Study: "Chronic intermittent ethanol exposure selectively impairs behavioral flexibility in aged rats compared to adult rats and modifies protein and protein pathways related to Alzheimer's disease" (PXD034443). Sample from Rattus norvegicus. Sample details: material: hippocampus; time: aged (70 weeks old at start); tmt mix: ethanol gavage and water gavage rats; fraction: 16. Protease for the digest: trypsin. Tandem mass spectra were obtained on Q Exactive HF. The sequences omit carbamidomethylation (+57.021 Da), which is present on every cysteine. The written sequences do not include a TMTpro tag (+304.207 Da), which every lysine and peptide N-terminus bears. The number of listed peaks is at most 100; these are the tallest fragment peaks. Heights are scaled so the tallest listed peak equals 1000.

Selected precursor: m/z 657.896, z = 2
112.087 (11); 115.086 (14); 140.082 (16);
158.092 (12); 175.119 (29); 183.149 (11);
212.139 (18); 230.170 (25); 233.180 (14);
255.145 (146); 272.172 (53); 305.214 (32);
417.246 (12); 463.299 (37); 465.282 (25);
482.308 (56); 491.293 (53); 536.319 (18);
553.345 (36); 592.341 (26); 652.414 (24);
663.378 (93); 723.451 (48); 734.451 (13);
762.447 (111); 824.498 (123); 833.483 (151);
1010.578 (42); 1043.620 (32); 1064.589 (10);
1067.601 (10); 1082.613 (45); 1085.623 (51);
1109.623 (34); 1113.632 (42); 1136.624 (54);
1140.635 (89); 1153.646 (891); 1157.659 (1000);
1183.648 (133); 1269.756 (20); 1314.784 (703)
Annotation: [(175.119, "y1 +R"), (272.172, "y2 +P"), (482.308, "y4 +PL"), (553.345, "y5 +A"), (652.414, "y6 +V"), (723.451, "y7 +A"), (824.498, "y8 +T"), (491.293, "b1 +W"), (592.341, "b2 +T"), (663.378, "b3 +A"), (762.447, "b4 +V"), (833.483, "b5 +A"), (1043.620, "b7 +PL"), (158.092, "y1-NH3"), (255.145, "y2-NH3"), (465.282, "y4-NH3"), (536.319, "y5-NH3"), (463.299, "a1"), (734.451, "a4"), (1314.784, "p"), (112.087, "Imm-R-NH3"), (305.214, "whole tag")]
Peptide call: WTAVAPLPR
Confidence: confident
Mods: only the fixed ones; Elemental formula: C56[13C]7H100N14[15N]2O14; Matched intensity: 42%; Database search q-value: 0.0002; Organism: Rattus norvegicus; Precursor neutral mass: 1313.777 Da